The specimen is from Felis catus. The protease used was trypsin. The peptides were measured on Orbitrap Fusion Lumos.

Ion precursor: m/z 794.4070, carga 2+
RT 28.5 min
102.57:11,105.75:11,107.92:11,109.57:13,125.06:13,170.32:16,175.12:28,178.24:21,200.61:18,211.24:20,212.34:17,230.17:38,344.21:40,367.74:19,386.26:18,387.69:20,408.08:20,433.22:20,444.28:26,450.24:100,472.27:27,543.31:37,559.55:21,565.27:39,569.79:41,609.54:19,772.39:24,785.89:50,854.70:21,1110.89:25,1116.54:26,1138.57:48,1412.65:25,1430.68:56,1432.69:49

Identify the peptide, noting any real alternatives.
(tmt)-NQAHTLEDFQR - 99%

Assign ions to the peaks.
175.12: y1; 230.17: intact tag; 344.21: b1; 433.22: y3-NH3; 444.28: a2; 450.24: y3; 472.27: b2; 543.31: b3; 565.27: y4; 569.79: b8++; 785.89: parent-NH3++; 1116.54: y9; 1138.57: b8

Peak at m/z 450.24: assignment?
m/z: 450.24 | Ion: y3 | Description: the last 3 residues (FQR), charge 1+